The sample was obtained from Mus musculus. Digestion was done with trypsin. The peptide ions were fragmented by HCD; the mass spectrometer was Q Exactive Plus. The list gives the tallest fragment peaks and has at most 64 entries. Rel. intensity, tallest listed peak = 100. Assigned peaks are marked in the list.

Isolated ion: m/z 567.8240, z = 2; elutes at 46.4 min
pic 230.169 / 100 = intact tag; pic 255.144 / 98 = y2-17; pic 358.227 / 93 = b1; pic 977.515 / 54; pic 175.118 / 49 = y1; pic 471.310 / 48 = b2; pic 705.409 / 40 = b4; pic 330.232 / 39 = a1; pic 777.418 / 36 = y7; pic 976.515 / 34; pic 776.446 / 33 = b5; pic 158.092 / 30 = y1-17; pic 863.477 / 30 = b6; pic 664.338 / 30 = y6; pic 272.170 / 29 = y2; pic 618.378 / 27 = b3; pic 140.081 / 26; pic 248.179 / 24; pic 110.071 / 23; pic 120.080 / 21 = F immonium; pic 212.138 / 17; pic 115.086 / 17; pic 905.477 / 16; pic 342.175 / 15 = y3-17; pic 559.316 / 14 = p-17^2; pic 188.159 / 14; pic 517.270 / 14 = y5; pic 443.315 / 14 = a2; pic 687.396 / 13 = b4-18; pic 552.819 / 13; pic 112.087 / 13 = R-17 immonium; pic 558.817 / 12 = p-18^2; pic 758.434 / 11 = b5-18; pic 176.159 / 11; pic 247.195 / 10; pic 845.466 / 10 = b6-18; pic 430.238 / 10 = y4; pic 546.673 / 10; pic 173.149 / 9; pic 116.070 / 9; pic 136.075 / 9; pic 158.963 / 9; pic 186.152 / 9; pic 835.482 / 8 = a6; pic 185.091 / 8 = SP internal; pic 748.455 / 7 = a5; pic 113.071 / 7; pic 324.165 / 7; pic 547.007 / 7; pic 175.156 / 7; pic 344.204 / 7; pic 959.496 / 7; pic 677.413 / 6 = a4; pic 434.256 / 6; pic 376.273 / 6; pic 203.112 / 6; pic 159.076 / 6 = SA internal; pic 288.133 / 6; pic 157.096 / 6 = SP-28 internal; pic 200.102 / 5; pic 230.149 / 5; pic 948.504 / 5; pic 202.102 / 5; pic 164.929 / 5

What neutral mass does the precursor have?
It is 1133.633 Da, since (m/z − 1.00728) × 2 gives that value.

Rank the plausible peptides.
(tmt)-QIFSASPR [99%]

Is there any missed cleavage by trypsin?
The peptide contains none.

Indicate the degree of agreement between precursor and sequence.
The deviation from the calculated m/z of 567.8271 is -5.4 ppm.